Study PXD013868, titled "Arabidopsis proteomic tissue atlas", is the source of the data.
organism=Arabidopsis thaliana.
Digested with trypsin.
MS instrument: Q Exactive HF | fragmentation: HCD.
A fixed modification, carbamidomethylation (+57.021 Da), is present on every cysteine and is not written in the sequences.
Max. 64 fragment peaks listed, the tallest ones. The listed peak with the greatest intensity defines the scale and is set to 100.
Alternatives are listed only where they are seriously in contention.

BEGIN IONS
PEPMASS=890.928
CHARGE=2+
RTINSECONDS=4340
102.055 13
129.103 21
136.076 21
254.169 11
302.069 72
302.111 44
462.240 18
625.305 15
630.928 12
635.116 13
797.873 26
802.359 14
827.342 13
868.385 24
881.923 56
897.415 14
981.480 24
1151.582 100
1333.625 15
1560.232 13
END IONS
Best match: EEENKGLLNEYWTR
ID confidence: fairly high, 90%
Modifications: none | Explained intensity: 50% | Bonds covered: 5 of 13 | Observed mass: 1779.841 Da
Fragment annotation:
mz,ion
102.055,a1
136.076,imm Y
462.240,y3
625.305,y4
868.385,y6
881.923,precursor-H2O²⁺
981.480,y7
1151.582,y9